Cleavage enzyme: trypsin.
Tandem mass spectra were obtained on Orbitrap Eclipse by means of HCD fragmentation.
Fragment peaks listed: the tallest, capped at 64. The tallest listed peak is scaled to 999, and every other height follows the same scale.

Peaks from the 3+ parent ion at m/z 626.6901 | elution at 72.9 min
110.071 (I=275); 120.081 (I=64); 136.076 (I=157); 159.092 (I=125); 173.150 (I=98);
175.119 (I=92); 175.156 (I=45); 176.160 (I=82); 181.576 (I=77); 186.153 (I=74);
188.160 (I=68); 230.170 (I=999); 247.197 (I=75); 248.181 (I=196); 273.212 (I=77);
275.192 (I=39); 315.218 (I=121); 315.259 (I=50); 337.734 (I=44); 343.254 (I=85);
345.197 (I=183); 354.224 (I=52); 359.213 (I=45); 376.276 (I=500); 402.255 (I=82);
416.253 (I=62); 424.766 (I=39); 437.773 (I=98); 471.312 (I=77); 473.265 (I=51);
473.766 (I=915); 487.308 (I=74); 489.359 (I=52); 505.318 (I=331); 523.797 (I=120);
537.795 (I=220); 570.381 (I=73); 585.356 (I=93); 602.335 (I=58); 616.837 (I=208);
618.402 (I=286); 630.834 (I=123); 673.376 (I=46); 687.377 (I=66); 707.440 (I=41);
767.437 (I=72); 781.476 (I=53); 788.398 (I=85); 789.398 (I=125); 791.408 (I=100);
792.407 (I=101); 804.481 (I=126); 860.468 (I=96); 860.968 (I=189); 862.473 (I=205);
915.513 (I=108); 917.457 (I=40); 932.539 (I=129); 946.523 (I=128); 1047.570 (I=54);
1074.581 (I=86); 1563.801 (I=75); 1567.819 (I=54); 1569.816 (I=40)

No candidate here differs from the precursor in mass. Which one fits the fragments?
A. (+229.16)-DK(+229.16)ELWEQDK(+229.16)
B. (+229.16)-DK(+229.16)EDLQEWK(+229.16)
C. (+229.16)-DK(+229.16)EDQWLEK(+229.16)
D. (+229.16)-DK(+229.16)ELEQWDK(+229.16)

Answer C: (+229.16)-DK(+229.16)EDQWLEK(+229.16). b and y ions matched in the spectrum: 5 for A, 8 for B, 15 for C and 5 for D.

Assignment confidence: 99%
Ions assigned:
- 159.092: immonium W
- 230.170: tag ion
- 345.197: b1
- 376.276: y1
- 416.253: b3(2+)
- 473.766: b4(2+)
- 487.308: y2-H2O
- 505.318: y2
- 537.795: b5(2+)
- 602.335: internal K(+229.16)ED
- 618.402: y3
- 630.834: b6(2+)
- 687.377: b7(2+)
- 767.437: y8(2+)
- 804.481: y4
- 915.513: y5-NH3
- 932.539: y5
- 946.523: b4
- 1047.570: y6
- 1074.581: b5